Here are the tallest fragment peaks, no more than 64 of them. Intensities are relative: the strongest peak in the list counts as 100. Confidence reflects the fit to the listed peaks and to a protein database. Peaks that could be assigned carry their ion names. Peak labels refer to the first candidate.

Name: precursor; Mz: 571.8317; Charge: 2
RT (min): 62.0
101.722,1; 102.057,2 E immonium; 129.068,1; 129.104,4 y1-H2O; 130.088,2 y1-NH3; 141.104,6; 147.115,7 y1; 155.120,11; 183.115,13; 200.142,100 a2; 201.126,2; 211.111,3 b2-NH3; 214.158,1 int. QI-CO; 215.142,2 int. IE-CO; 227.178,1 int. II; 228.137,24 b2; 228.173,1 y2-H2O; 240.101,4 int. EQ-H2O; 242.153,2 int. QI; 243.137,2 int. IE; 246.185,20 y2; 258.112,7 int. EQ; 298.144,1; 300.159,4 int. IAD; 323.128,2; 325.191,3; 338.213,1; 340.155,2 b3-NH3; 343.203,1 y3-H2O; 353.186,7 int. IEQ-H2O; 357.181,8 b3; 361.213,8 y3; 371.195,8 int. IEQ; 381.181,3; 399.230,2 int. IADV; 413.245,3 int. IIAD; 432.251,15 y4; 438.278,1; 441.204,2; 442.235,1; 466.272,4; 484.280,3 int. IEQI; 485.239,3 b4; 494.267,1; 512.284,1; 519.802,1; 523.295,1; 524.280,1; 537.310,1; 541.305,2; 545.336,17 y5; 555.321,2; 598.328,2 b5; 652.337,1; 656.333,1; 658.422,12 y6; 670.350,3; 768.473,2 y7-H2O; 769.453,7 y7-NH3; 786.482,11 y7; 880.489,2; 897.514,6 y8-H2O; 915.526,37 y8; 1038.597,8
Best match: NIEQIIADVK
P(correct): 99%
Molecular formula: C50H87N13O17
Theoretical neutral mass: 1141.6343 Da
Precursor error: +12.7 ppm
Bonds covered: 8 of 9
Protein's organism: Carnobacterium divergens
Termini: one end was not made by the enzyme
Order not shown by the fragments: N1-I2

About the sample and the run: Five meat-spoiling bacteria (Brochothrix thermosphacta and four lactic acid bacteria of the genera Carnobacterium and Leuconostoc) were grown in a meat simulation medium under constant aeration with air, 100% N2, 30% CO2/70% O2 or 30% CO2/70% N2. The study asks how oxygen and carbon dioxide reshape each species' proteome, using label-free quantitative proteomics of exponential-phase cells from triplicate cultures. The sample: material: bacterial cells; medium: meat simulation medium; time: exponential growth phase. The protease used was trypsin. MS/MS on Q Exactive HF-X, fragmentation by HCD.